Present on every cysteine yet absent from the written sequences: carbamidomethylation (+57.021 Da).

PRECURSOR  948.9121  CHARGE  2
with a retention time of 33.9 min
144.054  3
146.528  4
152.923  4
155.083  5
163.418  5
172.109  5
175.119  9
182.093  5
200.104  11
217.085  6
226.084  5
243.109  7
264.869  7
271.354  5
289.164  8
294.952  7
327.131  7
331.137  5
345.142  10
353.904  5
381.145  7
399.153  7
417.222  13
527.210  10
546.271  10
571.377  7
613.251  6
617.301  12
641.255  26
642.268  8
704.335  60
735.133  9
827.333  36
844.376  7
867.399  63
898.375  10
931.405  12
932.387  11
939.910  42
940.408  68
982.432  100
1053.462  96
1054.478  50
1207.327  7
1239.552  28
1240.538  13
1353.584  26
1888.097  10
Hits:
1) QASEQNWAN[Deamidated]YSAEQNR (99%)
Mods: deamidation on N9 | Molecular formula: C78H113N25O31 | Calculated monoisotopic mass: 1895.8034 Da | Bonds covered: 12 of 15 | Taxon: Homo sapiens | Neutral mass: 1895.810 Da
Peak annotations:
a2: 172.11
y1: 175.12
b2-H2O: 182.09
b2: 200.10
internal-SE: 217.09
internal-QN: 243.11
y2: 289.16
internal-SEQ-H2O: 327.13
internal-SEQ: 345.14
b4-NH3: 399.15
y3: 417.22
b5-NH3: 527.21
y4: 546.27
y5: 617.30
b6-NH3: 641.26
y6: 704.34
b7-NH3: 827.33
y7: 867.40
b8-NH3: 898.38
parent-H2O^2+: 939.91
parent-NH3^2+: 940.41
y8: 982.43
y9: 1053.46
y10: 1239.55
y11: 1353.58

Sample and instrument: Organism of origin: Homo sapiens. The digestion used trypsin. Which fragmentation method? HCD.